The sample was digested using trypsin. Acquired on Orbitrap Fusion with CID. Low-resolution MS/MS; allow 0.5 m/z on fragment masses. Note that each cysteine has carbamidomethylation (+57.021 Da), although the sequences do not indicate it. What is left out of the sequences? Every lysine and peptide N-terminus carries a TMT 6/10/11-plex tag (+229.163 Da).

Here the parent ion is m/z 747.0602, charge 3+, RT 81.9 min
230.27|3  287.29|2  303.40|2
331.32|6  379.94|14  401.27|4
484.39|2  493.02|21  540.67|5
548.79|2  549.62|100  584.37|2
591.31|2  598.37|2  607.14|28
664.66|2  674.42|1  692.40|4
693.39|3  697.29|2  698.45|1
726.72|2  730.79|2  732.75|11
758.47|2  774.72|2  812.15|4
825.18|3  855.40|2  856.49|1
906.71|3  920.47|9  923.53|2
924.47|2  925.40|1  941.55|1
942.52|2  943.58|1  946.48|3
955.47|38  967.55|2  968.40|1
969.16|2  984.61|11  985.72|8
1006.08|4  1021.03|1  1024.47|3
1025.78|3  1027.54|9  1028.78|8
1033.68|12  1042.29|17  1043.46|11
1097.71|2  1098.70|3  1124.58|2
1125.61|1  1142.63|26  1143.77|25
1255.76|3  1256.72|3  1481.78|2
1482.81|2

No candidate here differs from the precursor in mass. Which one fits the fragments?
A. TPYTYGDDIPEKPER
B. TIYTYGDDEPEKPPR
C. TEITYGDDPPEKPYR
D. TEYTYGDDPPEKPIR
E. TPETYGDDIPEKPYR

It is A, TPYTYGDDIPEKPER.

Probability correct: 99%
Matched peaks:
  549.62 y7^2
  955.47 y14^2
  607.14 y8^2
  1142.63 b8
  493.02 y6^2
  379.94 y4^2
  984.61 y6
  732.75 b11-18^2 or b11-17^2
  1027.54 b7
  920.47 b12^2
  985.72 y6 M+1
  331.32 b1
  692.40 b4
  401.27 y3
  1255.76 b9
  1256.72 b9 M+1
  906.71 y13^2
  825.18 y12^2
  591.31 b3
  303.40 a1
  1097.71 y7
  1481.78 b11